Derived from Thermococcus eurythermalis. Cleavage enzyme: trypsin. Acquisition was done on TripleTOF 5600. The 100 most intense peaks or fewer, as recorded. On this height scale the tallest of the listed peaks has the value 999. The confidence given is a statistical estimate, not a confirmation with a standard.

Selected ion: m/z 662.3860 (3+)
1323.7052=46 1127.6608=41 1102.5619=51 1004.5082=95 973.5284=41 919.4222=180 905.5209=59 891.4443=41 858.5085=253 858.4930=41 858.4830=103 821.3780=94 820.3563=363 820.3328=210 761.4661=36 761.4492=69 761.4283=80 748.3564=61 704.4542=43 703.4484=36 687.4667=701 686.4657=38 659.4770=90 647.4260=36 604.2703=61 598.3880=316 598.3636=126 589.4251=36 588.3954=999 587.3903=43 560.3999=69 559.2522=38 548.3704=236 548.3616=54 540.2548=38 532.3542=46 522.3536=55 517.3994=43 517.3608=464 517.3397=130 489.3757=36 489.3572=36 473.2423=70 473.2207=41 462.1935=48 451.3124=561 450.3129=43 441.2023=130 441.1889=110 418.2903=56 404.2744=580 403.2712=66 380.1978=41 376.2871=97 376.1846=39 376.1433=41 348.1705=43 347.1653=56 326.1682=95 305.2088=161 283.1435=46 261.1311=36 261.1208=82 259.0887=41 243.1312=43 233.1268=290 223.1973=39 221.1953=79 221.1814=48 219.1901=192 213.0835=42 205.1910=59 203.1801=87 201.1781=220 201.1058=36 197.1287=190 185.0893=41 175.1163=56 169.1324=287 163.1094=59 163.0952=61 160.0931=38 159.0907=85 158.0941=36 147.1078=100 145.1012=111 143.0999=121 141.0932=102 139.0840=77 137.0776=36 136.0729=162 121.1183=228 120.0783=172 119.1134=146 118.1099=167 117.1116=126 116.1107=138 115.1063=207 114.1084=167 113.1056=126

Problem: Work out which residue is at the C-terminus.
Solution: Lysine, symbol K.

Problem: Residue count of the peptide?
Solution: It contains 12 residues.

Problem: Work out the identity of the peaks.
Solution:
* 451.3124 = y1
* 598.3880 = y2
* 761.4492 = y3
* 858.5085 = y4
* 973.5284 = y5
* 1102.5619 = y6
* 404.2744 = b1
* 517.3608 = b2
* 588.3954 = b3
* 687.4667 = b4
* 1127.6608 = b8
* 376.2871 = a1
* 489.3757 = a2
* 560.3999 = a3
* 169.1324 = internal-VP-CO
* 185.0893 = internal-DP-CO
* 197.1287 = internal-VP
* 213.0835 = internal-DP
* 233.1268 = internal-PY-CO
* 261.1208 = internal-PY
* 326.1682 = internal-PVE
* 136.0729 = imm Y
* 305.2088 = intact tag
* 113.1056 = reporter
* 114.1084 = reporter
* 115.1063 = reporter
* 116.1107 = reporter
* 117.1116 = reporter
* 118.1099 = reporter
* 119.1134 = reporter
* 121.1183 = reporter
* 137.0776 = imm Y 13C

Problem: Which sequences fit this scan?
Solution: [+304.2054]-VLAVPVEDPYFK[+304.2054]
Match probability: 0.99

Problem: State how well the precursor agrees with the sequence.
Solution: The mass error is -6.7 ppm, as the calculated m/z is 662.3904.

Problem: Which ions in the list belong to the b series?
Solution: b1, b2, b3, b4 and b8.